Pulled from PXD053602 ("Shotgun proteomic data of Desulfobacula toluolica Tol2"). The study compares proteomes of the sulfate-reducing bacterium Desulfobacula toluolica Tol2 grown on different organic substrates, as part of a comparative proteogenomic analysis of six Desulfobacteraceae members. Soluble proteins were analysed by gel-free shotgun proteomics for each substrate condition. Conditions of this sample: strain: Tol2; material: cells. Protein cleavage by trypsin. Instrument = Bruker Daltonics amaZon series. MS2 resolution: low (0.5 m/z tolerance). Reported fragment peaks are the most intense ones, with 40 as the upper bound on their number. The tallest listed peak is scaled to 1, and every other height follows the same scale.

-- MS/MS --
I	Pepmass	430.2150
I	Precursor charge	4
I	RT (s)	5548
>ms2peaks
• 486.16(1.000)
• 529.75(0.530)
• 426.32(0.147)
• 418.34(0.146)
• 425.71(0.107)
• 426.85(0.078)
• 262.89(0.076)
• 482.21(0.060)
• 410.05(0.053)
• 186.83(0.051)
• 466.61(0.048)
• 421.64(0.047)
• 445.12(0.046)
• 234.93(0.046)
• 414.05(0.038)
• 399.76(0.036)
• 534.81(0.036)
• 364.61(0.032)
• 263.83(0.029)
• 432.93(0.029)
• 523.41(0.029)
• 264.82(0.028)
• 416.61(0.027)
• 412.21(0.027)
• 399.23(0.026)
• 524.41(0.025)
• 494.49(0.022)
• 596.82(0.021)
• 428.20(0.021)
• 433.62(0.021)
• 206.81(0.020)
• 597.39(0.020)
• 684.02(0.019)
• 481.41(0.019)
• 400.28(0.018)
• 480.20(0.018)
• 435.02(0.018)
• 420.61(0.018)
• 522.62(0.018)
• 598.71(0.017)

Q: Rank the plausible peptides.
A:
* MMFLHAHGPGLIHTR (confident)

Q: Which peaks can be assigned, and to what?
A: 234.93 a2 | 262.89 b2 | 410.05 b3 | 486.16 y13+++ | 529.75 y10++ or y14+++ | 596.82 b11++

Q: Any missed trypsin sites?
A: No, none.